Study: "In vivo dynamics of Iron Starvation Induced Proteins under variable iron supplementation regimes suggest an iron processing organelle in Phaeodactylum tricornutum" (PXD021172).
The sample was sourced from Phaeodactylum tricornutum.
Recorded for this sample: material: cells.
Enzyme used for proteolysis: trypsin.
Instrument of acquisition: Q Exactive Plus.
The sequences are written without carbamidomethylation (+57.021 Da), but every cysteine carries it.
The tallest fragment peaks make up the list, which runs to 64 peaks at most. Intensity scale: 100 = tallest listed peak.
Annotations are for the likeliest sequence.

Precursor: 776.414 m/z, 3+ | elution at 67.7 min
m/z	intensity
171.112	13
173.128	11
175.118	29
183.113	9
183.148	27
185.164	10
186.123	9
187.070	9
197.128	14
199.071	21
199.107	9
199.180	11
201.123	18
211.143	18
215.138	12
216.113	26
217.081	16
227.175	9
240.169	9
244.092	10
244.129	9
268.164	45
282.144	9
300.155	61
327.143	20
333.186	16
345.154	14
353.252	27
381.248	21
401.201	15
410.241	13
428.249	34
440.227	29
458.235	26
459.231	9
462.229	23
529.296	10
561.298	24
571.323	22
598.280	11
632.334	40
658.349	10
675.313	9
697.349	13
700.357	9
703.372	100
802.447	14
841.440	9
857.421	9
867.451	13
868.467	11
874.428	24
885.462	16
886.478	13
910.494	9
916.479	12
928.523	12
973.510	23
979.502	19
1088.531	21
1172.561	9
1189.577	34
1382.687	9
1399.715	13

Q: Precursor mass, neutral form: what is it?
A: 2326.220 Da; that is (m/z − 1.00728) times 3.

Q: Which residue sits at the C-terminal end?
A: Arginine, R.

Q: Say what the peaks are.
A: 175.118 (y1), 333.186 (y3), 462.229 (y4), 561.298 (y5), 632.334 (y6), 703.372 (y7), 802.447 (y8), 916.479 (y9), 973.510 (y10), 1088.531 (y11), 1189.577 (y12), 1399.715 (y14), 700.357 (y14++), 268.164 (b3), 381.248 (b4), 928.523 (b9), 1172.561 (y12-NH3), 1382.687 (y14-NH3), 240.169 (a3), 353.252 (a4), 171.112 (int VA), 173.128 (int LS-CO), 183.113 (int LS-H2O), 183.148 (int PL-CO), 197.128 (int LT-H2O), 199.071 (int TD-H2O), 199.180 (int LI-CO), 201.123 (int LS), 211.143 (int PL), 215.138 (int LT), 217.081 (int TD), 227.175 (int LI), 282.144 (int AVE-H2O), 300.155 (int AVE), 598.280 (int PLTDGN)

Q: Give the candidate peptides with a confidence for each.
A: GPLILSVTM[+15.9949]PLTDGNVAAVESAR (0.99)

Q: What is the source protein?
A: Uncharacterized protein (PTTT1_LOCUS49357, A0A8J9XCC0), residues 228 to 250.

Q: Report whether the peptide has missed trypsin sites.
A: No.

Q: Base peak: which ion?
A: m/z 703.372 is due to y7, that is, the last 7 residues (AAVESAR), charge 1+.

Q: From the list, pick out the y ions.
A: y1, y3, y4, y5, y6, y7, y8, y9, y10, y11, y12 and y14.